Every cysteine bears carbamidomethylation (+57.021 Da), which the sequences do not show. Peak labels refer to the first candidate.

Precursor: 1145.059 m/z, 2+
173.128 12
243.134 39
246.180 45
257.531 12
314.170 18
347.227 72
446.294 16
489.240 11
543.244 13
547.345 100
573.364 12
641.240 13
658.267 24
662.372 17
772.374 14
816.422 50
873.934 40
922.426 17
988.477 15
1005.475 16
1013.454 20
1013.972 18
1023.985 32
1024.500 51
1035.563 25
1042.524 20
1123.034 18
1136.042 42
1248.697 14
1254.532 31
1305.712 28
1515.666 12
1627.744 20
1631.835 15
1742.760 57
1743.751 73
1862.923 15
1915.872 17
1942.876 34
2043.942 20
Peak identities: 246.180 y(2)+ +VK, 347.227 y(3)+ +T, 446.294 y(4)+ +V, 547.345 y(5)+ +T, 662.372 y(6)+ +D, 1035.563 y(9)+ +PYL, 1248.697 y(11)+ +GR, 1305.712 y(12)+ +G, 1631.835 y(14)+ +YY, 816.422 y(14)++, 873.934 y(15)++ +D, 988.477 y(17)++ +ND, 1023.985 y(18)++ +A, 243.134 b(2)+ +LE, 314.170 b(3)+ +A, 543.244 b(5)+ +ND, 658.267 b(6)+ +D, 1254.532 b(11)+, 1627.744 b(14)+ +PYL, 1742.760 b(15)+ +D, 1942.876 b(17)+ +TV, 2043.942 b(18)+ +T, 641.240 b(6)-NH3+, 1013.454 b(18)-H2O++, 1136.042 precursor-H2O++, 1743.751 b(15)+ isotope
What it could be:
1) LEANDDYYGGRPYLDTVTVK, 99%
Modifications: none
Chemical formula: C102H153N25O35
Monoisotopic mass: 2288.0961 Da
Share of listed intensity explained: 78%
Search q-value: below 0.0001
Source protein: AppA (BATR1942_03325, A0ABM5LVI0)
Taxon: Bacillus atrophaeus
Observed mass: 2288.103 Da

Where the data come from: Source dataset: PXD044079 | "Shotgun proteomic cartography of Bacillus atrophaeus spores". Organism(s): Bacillus atrophaeus ATCC 9372. Conditions of this sample: strain: ATCC 9372; material: spores; extract: SDS-PAGE single band, trypsin digest. The proteins were cleaved with trypsin. The measurements were made on Q Exactive HF.